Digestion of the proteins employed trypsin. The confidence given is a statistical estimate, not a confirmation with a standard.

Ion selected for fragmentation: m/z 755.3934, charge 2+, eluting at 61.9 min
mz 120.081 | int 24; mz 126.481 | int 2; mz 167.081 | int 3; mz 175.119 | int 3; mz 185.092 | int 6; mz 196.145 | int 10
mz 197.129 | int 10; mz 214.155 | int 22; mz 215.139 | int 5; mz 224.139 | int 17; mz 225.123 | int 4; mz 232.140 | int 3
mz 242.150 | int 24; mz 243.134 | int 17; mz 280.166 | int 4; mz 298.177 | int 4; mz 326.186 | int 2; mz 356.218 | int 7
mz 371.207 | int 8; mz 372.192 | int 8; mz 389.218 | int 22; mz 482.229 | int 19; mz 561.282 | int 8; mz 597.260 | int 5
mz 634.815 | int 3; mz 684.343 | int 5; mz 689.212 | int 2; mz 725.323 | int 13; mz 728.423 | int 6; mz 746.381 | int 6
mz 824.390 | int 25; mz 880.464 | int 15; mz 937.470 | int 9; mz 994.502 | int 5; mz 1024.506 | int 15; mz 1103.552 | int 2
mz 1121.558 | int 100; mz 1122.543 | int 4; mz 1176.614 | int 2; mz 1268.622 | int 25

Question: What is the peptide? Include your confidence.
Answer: QLFPSIVQDGYSR (0.90)

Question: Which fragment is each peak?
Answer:
175.119 → y1
597.260 → y5
725.323 → y6
824.390 → y7
937.470 → y8
1024.506 → y9
1121.558 → y10
561.282 → y10(2+)
1268.622 → y11
634.815 → y11(2+)
242.150 → b2
389.218 → b3
1103.552 → y10-H2O
224.139 → b2-H2O
225.123 → b2-NH3
371.207 → b3-H2O
372.192 → b3-NH3
214.155 → a2
746.381 → precursor-H2O(2+)
167.081 → int(PS-H2O)
185.092 → int(PS)
280.166 → int(PSI-H2O)
298.177 → int(PSI)
120.081 → F immonium

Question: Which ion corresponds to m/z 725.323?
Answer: The peak at m/z 725.323 is assigned to y6, which represents the last 6 residues (QDGYSR), charge 1+.

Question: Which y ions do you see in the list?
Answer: y1, y5, y6, y7, y8, y9, y10 and y11.

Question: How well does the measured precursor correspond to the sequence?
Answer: The deviation from the calculated m/z of 755.3884 is +6.6 ppm.

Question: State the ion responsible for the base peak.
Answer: m/z 1121.558 corresponds to y10, i.e. the last 10 residues (PSIVQDGYSR), charge 1+.